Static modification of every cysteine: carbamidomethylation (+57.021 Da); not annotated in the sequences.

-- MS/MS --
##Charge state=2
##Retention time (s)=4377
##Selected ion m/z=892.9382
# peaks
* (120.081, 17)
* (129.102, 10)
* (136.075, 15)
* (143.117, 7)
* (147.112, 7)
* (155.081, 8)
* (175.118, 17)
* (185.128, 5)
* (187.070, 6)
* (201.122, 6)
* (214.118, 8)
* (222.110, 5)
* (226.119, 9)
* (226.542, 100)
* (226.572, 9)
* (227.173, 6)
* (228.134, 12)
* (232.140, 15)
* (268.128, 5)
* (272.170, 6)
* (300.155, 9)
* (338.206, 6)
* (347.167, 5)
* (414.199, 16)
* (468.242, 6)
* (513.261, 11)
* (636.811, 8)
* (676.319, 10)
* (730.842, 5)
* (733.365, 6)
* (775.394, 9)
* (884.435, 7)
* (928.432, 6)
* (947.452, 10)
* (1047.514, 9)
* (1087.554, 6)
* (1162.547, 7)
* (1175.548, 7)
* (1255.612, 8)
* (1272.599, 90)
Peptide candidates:
  ADLNVPLDGDVITDDGR [99%]
Mods: none
Error: +1.7 ppm
Intensity explained: 47%
Backbone bonds with an ion: 11 of 16
Precursor neutral mass: 1783.862 Da
Explained peaks: y1 (175.118) | y2 (232.140) | y3 (347.167) | y6 (676.319) | y7 (775.394) | y9 (947.452) | y11 (1175.548) | y12 (1272.599) | y12++ (636.811) | b2 (187.070) | b3 (300.155) | b4 (414.199) | b5 (513.261) | precursor-NH3++ (884.435) | internal NV (214.118) | internal LN (228.134)

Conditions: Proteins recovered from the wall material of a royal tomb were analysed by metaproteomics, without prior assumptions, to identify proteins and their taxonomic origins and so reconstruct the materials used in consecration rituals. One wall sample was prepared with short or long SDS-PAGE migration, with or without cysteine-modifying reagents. Sample conditions: material: tomb wall material. enzyme=trypsin. The mass spectrometer was Orbitrap Exploris 480.